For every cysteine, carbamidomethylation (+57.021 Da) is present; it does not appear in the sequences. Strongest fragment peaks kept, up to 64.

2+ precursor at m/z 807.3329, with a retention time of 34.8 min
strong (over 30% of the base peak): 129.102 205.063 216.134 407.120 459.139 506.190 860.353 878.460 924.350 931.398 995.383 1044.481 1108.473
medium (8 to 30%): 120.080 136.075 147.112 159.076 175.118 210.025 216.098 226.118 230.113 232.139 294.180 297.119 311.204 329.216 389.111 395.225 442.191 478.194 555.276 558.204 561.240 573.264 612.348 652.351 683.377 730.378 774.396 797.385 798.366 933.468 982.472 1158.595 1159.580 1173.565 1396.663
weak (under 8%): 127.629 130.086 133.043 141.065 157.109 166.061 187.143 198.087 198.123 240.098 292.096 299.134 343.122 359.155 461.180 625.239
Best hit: M(+15.99)GSDVIAPSDM(+15.99)MDGR
Estimated confidence: tentative, 60%
Next best: M(+15.99)GSDVIAPSDMM(+15.99)DGR (doubtful, 35%)
The doubt is over which residue is modified.
From protein: Delta-aminolevulinic acid dehydratase (PANT1444_LOCUS9313, A0A7S0EJM0)
Observed mass: 1612.651 Da
Ion assignments under the best match: b2-CH4SO (141.07); y1-H2O (157.11); y1 (175.12); b2 (205.06); y2 (232.14); b3 (292.10); b4-CH4SO (343.12); internal-GSDV (359.16); b4-H2O (389.11); b4 (407.12); b5-CH4SO (442.19); y4-NH3 (461.18); a5 (478.19); b5 (506.19); b6-CH4SO (555.28); y5-CH4SO (561.24); y5 (625.24); y8-CH4SO (860.35); y8 (924.35); y9 (995.38); y10 (1108.47)

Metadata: Origin (species): Phaeocystis antarctica. enzyme=trypsin. Mass spectrometer: Q Exactive.